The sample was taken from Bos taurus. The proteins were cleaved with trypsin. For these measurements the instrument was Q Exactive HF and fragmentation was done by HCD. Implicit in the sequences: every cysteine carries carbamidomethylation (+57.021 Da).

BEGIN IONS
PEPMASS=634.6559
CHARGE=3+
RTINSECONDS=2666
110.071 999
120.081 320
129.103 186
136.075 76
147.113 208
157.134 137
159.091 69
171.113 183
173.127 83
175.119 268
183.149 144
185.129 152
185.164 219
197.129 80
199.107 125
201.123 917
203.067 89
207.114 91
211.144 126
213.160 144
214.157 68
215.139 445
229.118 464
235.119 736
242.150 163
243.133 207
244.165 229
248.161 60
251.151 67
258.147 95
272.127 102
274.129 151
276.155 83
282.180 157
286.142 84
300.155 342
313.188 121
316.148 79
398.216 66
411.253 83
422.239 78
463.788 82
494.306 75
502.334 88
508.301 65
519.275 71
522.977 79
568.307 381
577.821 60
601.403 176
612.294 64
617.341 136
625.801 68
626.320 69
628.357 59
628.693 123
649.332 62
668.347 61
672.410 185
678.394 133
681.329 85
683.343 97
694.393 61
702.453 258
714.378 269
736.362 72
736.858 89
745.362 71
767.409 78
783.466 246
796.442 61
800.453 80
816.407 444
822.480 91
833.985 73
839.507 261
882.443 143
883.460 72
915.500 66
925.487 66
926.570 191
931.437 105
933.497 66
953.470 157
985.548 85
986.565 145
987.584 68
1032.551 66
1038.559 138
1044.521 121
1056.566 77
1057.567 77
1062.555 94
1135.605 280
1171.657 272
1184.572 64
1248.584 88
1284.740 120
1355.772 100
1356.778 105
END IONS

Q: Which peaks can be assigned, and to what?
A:
y1-H2O: 129.103
y1: 147.113
a2: 201.123
b2: 229.118
y2-H2O: 258.147
y2: 276.155
b3: 300.155
AIQ internal: 313.188
y5-NH3++: 316.148
y4: 519.275
y12-CH4SO++: 649.332
y12++: 681.329
y13-H2O++: 736.362
y13-NH3++: 736.858
y13++: 745.362
y7: 816.407
y8: 931.437
y9: 1044.521
y11-CH4SO: 1184.572
y11: 1248.584

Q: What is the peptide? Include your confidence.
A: DLAIQLGM(ox)LDPAEKDEK 99%
Probable co-eluting peptide: HPTPLALGQFHTVTLLR (3+, m/z 634.36): y1 175.119, b2 235.119, y4 502.334, y5 601.403, b6 617.341, y6 702.453, y7 839.507, b9 915.500, y10 1171.657, y11 1284.740, y12 1355.772